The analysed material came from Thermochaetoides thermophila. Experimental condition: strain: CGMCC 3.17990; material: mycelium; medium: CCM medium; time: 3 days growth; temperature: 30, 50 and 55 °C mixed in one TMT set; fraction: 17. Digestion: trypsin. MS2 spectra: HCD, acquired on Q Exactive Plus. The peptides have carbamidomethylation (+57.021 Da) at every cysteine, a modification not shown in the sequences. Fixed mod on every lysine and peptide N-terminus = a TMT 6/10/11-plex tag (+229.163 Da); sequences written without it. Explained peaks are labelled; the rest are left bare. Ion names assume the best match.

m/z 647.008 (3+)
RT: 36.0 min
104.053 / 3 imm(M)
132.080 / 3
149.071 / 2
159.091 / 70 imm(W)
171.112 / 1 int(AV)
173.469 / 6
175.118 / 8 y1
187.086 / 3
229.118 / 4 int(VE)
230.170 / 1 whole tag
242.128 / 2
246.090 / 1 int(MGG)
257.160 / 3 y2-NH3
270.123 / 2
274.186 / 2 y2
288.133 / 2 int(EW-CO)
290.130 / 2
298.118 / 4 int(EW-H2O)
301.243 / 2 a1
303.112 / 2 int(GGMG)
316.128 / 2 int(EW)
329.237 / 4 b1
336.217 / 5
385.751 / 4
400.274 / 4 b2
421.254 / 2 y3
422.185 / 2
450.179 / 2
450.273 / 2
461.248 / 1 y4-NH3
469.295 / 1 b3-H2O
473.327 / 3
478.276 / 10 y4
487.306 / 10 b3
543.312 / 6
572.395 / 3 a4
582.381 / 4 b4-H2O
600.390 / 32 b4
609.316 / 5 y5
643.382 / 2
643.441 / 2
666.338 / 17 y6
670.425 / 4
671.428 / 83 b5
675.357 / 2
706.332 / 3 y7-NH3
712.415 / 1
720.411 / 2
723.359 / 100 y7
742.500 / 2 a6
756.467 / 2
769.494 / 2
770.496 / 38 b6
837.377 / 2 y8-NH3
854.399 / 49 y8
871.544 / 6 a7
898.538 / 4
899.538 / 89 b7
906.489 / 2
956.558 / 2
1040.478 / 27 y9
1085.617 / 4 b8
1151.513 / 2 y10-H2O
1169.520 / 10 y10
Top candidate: VASLAVEWMGGMGFVR
Confidence in the match: confident
Alternative assignments: none found
Mods: only the fixed ones
Monoisotopic mass: 1938.0059 Da
Share of listed intensity explained: 90%
Bonds covered: 15 of 15
Source protein: Short/branched chain specific acyl-CoA dehydrogenase, mitochondrial (CTHT_0037110, G0S7P9)
Residues: 383-398
Measured neutral mass: 1938.002 Da
Residues whose order the peaks leave open: none